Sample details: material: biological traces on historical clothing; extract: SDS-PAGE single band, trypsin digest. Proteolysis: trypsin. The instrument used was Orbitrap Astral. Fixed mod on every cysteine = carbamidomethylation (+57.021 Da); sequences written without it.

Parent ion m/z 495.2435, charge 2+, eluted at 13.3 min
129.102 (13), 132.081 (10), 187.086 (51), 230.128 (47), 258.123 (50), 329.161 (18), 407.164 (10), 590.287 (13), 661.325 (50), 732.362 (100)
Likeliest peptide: AWAATQEGR, 0.90
Elemental formula: C42H64N14O14 | Calculated mass: 988.4726 Da | Error: -0.2 ppm | Explained intensity: 77% | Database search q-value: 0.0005 | Precursor neutral mass: 988.472 Da
Peak assignments: {"y7": 732.362, "b2": 258.123, "y6": 661.325, "a2": 230.128, "b3": 329.161, "y5": 590.287}